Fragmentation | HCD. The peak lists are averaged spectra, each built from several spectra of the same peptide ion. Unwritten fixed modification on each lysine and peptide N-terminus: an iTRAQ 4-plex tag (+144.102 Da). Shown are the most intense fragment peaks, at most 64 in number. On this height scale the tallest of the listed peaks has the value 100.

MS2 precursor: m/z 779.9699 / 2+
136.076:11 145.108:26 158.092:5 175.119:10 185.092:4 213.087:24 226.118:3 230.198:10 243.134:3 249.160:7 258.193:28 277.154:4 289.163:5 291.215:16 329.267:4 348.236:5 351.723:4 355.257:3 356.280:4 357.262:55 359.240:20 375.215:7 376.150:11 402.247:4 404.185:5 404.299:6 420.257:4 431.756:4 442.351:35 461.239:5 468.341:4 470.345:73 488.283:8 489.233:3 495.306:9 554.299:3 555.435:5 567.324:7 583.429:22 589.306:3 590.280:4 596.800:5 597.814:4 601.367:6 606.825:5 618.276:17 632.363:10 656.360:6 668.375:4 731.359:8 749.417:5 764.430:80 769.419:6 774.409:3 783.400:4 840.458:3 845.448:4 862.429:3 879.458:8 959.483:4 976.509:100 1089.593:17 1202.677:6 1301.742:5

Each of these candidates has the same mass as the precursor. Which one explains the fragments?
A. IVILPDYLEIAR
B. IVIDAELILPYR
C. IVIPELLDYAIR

A, peptide IVILPDYLEIAR. Compare the matched b and y ions: 14 for A, 7 for B and 8 for C.

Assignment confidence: 0.99
Assignments:
* 976.509 = y8
* 764.430 = y6
* 470.345 = b3
* 357.262 = b2
* 442.351 = a3
* 258.193 = b1
* 145.108 = tag ion
* 213.087 = int PD
* 583.429 = b4
* 359.240 = y3
* 1089.593 = y9
* 618.276 = int PDYLE
* 376.150 = int PDY
* 136.076 = imm Y
* 230.198 = a1
* 175.119 = y1
* 488.283 = y4
* 731.359 = int PDYLEI
* 879.458 = y7
* 249.160 = int YL-CO
* 1202.677 = y10
* 601.367 = y5
* 158.092 = y1-NH3
* 555.435 = a4
* 1301.742 = y11
* 329.267 = a2
* 185.092 = int PD-CO
* 959.483 = y8-NH3
* 277.154 = int YL
* 862.429 = y7-NH3
* 489.233 = int LPDY
* 243.134 = int LE